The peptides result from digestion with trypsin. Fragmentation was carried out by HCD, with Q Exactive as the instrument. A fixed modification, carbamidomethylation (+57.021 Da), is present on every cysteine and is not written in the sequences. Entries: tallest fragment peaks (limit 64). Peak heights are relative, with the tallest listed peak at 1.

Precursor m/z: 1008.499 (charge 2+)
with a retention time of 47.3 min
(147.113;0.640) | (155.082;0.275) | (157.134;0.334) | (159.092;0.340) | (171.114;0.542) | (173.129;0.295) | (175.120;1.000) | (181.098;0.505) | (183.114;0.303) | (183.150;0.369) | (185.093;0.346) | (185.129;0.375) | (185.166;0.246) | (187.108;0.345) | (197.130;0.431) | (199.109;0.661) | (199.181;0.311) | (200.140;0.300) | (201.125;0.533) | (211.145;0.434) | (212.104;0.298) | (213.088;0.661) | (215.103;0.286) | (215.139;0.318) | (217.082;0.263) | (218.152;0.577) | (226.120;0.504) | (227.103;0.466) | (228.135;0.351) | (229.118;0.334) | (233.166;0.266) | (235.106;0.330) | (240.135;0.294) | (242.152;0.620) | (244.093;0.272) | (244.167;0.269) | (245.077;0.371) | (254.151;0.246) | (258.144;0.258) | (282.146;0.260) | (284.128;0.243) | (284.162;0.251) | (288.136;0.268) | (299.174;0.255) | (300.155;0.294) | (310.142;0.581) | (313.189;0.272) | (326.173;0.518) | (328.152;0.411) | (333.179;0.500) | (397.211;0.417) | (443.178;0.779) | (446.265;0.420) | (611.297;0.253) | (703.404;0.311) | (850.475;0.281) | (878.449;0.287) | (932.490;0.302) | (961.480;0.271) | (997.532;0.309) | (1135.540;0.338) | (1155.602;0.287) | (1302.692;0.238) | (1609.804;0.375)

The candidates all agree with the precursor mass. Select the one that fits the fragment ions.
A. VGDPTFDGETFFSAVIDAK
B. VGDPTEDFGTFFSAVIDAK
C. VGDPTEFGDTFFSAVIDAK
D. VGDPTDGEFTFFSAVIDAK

The answer is VGDPTEDFGTFFSAVIDAK, option B. Matched b and y ions stand at 7 for A, 9 for B, 7 for C and 7 for D.

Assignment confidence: very likely
Peaks accounted for: 147.113 = y1, 218.152 = y2, 201.125 = y2-NH3, 333.179 = y3, 446.265 = y4, 703.404 = y7, 997.532 = y9, 200.140 = y2-H2O, 1155.602 = y11, 850.475 = y8, 1302.692 = y12